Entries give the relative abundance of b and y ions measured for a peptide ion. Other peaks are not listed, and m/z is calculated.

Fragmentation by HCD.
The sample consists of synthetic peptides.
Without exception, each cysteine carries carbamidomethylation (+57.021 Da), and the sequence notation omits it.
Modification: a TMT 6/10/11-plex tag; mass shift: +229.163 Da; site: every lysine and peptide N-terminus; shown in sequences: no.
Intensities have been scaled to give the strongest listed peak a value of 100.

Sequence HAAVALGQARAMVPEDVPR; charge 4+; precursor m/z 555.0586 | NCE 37
175.119	20	y1
184.118	4	b1 2+
219.637	31	b2 2+
255.155	58	b3 2+
272.172	15	y2
304.690	42	b4 2+
340.208	16	b5 2+
356.685	30	y6 2+
367.229	39	b1
371.240	62	y3
402.242	3	b10 3+
425.921	2	b11 3+
438.266	37	b2
486.267	27	y4
489.290	3	b8 2+
509.303	93	b3
602.859	7	b10 2+
608.372	34	b4
615.310	26	y5
620.827	7	y11 2+
638.378	19	b11 2+
649.354	3	b17 3+
679.409	37	b5
684.856	9	y12 2+
703.898	43	b12 2+
712.362	53	y6
713.367	100	y13 2+
753.432	21	b13 2+
769.909	49	y14 2+
805.428	49	y15 2+
811.431	4	y7
854.962	12	y16 2+
1013.508	5	y9
1240.647	5	y11

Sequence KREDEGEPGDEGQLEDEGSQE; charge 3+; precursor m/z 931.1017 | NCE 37
148.060	5	y1
276.119	14	y2
363.151	4	y3
372.268	1	b2 2+
420.173	3	y4
436.790	2	b3 2+
494.303	33	b4 2+
549.215	1	y5
558.824	8	b5 2+
587.335	7	b6 2+
587.428	2	b1
651.856	64	b7 2+
700.383	5	b8 2+
728.893	8	b9 2+
743.529	2	b2
786.407	100	b10 2+
850.928	22	b11 2+
872.572	1	b3
879.439	25	b12 2+
943.468	67	b13 2+
987.599	14	b4
1000.010	12	b14 2+
1064.532	17	b15 2+
1116.641	3	b5
1122.045	24	b16 2+
1173.663	3	b6
1186.566	6	b17 2+
1215.077	3	b18 2+
1258.593	2	b19 2+
1302.705	8	b7

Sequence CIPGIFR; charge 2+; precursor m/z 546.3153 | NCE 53
175.119	45	y1
322.187	7	y2
390.201	100	b1
435.271	1	y3
492.293	2	y4
503.285	39	b2
589.346	10	y5
600.338	3	b3
657.359	15	b4
702.430	1	y6

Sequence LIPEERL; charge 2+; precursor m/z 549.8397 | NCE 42
132.102	6	y1
288.203	28	y2
343.254	76	b1
417.246	47	y3
456.338	100	b2
484.292	10	b6 2+
546.288	2	y4
553.391	2	b3
643.341	35	y5
682.434	37	b4
756.425	17	y6
811.476	11	b5